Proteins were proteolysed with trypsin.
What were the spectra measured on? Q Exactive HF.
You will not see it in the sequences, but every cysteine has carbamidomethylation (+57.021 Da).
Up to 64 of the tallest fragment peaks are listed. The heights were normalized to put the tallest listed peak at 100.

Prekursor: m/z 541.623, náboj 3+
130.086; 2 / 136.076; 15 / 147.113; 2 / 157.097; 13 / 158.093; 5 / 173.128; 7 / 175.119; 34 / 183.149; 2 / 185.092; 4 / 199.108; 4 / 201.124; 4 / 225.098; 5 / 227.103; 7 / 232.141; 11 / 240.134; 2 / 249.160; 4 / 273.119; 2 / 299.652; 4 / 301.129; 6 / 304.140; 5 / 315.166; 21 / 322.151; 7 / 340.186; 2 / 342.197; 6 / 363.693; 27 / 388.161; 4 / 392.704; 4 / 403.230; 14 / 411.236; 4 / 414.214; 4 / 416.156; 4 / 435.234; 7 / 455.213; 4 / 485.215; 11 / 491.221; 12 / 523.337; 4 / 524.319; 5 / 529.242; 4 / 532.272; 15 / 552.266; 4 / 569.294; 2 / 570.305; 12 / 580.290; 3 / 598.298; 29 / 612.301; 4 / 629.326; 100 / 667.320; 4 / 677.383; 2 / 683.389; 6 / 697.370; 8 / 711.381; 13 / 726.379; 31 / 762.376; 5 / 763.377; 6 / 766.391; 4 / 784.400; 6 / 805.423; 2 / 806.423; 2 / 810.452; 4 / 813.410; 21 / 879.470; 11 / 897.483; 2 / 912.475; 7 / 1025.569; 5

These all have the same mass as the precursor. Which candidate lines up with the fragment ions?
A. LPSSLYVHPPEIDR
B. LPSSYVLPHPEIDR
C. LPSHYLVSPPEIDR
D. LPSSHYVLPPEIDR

Option: C; peptide: LPSHYLVSPPEIDR. b and y ions matched in the spectrum: 8 for A, 6 for B, 16 for C and 10 for D.

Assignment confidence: 0.99
Ions assigned:
| m/z | ion |
|---|---|
| 136.076 | imm(Y) |
| 157.097 | int(PS-CO) |
| 158.093 | y1-NH3 |
| 175.119 | y1 |
| 183.149 | a2 |
| 185.092 | int(PS) |
| 199.108 | int(PE-CO) |
| 225.098 | int(SH) |
| 227.103 | int(PE) |
| 273.119 | y2-NH3 |
| 299.652 | b5(2+) |
| 301.129 | int(HY) |
| 304.140 | int(PSH-H2O) |
| 315.166 | y5(2+) |
| 322.151 | int(PSH) |
| 340.186 | int(PEI) |
| 363.693 | y6(2+) |
| 388.161 | int(SHY) |
| 403.230 | y3 |
| 414.214 | int(HYL) |
| 435.234 | b4 |
| 455.213 | int(PEID) |
| 485.215 | int(PSHY) |
| 532.272 | y4 |
| 552.266 | int(PPEID) |
| 570.305 | a5 |
| 580.290 | b5-H2O |
| 598.298 | b5 |
| 612.301 | y5-NH3 |
| 629.326 | y5 |
| 683.389 | a6 |
| 697.370 | int(PSHYLV) |
| 711.381 | b6 |
| 726.379 | y6 |
| 810.452 | b7 |
| 813.410 | y7 |
| 879.470 | b8-H2O |
| 897.483 | b8 |
| 912.475 | y8 |
| 1025.569 | y9 |